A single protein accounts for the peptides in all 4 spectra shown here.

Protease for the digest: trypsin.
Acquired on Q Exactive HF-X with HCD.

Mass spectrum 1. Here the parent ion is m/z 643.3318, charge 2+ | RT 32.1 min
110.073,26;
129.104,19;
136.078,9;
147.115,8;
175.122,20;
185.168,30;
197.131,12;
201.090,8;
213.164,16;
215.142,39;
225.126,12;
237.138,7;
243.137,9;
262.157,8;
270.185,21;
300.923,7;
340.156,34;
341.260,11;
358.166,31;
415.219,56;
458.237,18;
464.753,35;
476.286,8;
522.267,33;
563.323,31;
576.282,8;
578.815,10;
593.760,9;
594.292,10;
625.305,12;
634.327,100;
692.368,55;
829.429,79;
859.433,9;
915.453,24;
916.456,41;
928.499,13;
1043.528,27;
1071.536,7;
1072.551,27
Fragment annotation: 175.12 (y1) | 262.16 (y2) | 476.29 (y4) | 563.32 (y5) | 692.37 (y6) | 829.43 (y7) | 415.22 (y7++) | 928.50 (y8) | 464.75 (y8++) | 1043.53 (y9) | 522.27 (y9++) | 578.82 (y10++) | 243.14 (b2) | 358.17 (b3) | 594.29 (b5) | 225.13 (b2-H2O) | 340.16 (b3-H2O) | 576.28 (b5-H2O) | 215.14 (a2) | 634.33 (precursor-H2O++) | 237.14 (int VH) | 110.07 (Imm-H)
ID: EIDVHESTISR
Conf.: 99%

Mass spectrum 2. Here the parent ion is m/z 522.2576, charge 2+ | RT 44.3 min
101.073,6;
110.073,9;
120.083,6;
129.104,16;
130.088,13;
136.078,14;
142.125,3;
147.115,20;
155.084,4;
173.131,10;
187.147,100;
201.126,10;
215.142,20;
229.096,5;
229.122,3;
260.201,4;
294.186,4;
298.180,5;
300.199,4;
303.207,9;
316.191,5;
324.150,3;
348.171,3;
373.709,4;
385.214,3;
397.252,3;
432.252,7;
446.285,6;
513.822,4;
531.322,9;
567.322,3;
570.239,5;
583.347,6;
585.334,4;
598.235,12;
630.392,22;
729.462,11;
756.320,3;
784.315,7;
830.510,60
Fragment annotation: 147.12 (y1) | 260.20 (y2) | 446.29 (y3) | 583.35 (y4) | 373.71 (y5++) | 598.24 (b5) | 784.32 (b6) | 129.10 (y1-H2O) | 130.09 (y1-NH3) | 155.08 (a2) | 570.24 (a5) | 756.32 (a6) | 101.07 (Imm-Q) | 110.07 (Imm-H) | 136.08 (Imm-Y)
ID: (pyro)-QADYHWIK
Conf.: 99%
Probably mixed in: TITVVVEGVK [z=2] - 215.14 (b2) | 303.21 (y3) | 316.19 (b3) | 432.25 (y4) | 531.32 (y5) | 630.39 (y6) | 729.46 (y7) | 830.51 (y8)

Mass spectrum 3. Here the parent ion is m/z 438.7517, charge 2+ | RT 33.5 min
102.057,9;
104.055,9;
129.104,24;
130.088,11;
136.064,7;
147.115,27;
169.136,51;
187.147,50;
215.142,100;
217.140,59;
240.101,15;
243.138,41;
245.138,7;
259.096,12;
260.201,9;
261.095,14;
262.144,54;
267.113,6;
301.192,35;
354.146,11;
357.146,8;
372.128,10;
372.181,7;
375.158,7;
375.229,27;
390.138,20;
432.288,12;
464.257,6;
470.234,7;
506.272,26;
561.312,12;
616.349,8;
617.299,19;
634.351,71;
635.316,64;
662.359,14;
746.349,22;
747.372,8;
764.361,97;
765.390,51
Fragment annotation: 147.12 (y1) | 301.19 (y3) | 464.26 (y4) | 561.31 (y5) | 662.36 (y6) | 215.14 (b2) | 129.10 (y1-H2O) | 130.09 (y1-NH3) | 187.15 (a2)
ID: TLTPYPGK
Conf.: 99%

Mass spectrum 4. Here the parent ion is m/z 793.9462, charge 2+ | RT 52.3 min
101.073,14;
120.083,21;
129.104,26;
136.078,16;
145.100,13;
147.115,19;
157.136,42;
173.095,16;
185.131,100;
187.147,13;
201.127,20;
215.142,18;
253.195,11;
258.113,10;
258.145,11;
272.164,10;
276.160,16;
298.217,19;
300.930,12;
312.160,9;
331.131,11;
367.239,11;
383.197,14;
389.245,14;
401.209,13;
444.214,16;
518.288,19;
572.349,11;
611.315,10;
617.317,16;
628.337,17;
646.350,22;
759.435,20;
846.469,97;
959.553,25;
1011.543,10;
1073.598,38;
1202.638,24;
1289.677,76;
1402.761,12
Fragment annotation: 147.12 (y1) | 276.16 (y2) | 389.25 (y3) | 518.29 (y4) | 646.35 (y5) | 759.44 (y6) | 846.47 (y7) | 959.55 (y8) | 1073.60 (y9) | 1202.64 (y10) | 1289.68 (y11) | 1402.76 (y12) | 185.13 (b2) | 298.22 (b3) | 628.34 (b6) | 129.10 (y1-H2O) | 367.24 (b4-H2O) | 611.32 (b6-NH3) | 157.14 (a2) | 201.13 (int IS) | 258.11 (int QE) | 272.16 (int AIS) | 331.13 (int SEN) | 401.21 (int AISE) | 444.21 (int ISEN) | 101.07 (Imm-Q)
ID: IAISENISLQEIEK
Conf.: 99%

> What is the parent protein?
RNA polymerase sigma-54 factor (rpoN, A0A1D2LU76, Brochothrix thermosphacta).

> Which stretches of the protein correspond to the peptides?
IAISENISLQEIEK (201-214), TLTPYPGK (221-228), QADYHWIK (289-296), EIDVHESTISR (339-349).

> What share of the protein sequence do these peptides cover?
Residue count: 41 covered of 439 total (9%).